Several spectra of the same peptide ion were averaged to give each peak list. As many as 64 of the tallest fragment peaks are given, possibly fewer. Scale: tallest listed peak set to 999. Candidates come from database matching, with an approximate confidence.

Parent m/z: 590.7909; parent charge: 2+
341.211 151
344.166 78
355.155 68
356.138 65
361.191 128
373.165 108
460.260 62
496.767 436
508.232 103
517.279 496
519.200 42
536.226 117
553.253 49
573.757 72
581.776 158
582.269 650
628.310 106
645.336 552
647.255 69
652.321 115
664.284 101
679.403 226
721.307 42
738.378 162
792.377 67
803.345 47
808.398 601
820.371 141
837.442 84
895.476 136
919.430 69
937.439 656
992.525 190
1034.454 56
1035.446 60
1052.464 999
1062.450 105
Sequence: KDEYQGVWR
Posterior probability: 99%
Competing matches: n/a
Modified residues: none; Bond coverage: 7 of 8; Order not fixed by the main ion series: W8-R9
Peaks accounted for:
341.211 151 n/a
344.166 78 y2-NH3
355.155 68 b3-H2O
356.138 65 b3-NH3
361.191 128 y2
373.165 108 b3
460.260 62 y3
496.767 436 n/a
508.232 103 a4
517.279 496 y4
519.200 42 b4-NH3
536.226 117 b4
553.253 49 n/a
573.757 72 n/a
581.776 158 precursor-H2O 2+
582.269 650 precursor-NH3 2+
628.310 106 y5-NH3
645.336 552 y5
647.255 69 b5-NH3
652.321 115 n/a
664.284 101 b5
679.403 226 n/a
721.307 42 b6
738.378 162 n/a
792.377 67 a7
803.345 47 b7-NH3
808.398 601 y6
820.371 141 b7
837.442 84 n/a
895.476 136 n/a
919.430 69 y7-H2O
937.439 656 y7
992.525 190 n/a
1034.454 56 y8-H2O
1035.446 60 y8-NH3
1052.464 999 y8
1062.450 105 n/a

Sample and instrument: The sample is from Zea mays. Fragmentation: CID.